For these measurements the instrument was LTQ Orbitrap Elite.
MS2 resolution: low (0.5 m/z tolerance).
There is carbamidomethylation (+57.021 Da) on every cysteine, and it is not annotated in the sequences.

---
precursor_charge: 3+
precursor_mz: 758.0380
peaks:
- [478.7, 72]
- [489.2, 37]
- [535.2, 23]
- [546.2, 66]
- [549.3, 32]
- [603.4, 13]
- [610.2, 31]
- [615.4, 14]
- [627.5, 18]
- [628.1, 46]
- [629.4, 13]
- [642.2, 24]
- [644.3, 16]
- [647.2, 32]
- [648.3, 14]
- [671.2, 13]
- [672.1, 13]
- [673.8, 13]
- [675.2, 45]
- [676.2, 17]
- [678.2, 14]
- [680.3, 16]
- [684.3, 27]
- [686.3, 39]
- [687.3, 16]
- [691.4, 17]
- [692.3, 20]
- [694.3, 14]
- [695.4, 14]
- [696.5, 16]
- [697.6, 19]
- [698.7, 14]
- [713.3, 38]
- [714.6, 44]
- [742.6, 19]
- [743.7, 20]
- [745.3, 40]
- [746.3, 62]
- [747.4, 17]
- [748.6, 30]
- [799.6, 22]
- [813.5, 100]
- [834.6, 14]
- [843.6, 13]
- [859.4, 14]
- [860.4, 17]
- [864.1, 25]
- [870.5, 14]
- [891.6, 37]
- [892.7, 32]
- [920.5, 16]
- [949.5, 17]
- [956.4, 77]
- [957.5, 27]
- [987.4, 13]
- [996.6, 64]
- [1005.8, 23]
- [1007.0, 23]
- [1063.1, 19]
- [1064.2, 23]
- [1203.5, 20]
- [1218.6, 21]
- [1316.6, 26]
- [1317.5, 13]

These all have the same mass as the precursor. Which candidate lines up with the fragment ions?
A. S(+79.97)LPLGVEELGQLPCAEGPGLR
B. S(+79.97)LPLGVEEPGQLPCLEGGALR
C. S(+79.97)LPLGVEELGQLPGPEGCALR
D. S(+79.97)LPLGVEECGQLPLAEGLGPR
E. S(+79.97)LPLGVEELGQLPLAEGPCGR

E
Matching b and y ions: 13 for A, 6 for B, 13 for C, 7 for D and 17 for E.

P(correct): 99%
Marked peaks:
489.2	y4+
546.2	y5+
675.2	y6+
746.3	y7+
859.4	y8+
956.4	y9+
478.7	y9++
535.2	y10++
628.1	y12++
684.3	y13++
813.5	y15++
891.6	y17++
996.6	y19++
647.2	b6+
1203.5	b11+
1316.6	b12+
799.6	b15++
864.1	b16++
549.3	b6-H3PO4+
920.5	b9-H3PO4+
1218.6	b12-H3PO4+
843.6	b17-H3PO4++
648.3	b6+ isotope
676.2	y6+ isotope
747.4	y7+ isotope
957.5	y9+ isotope
1317.5	b12+ isotope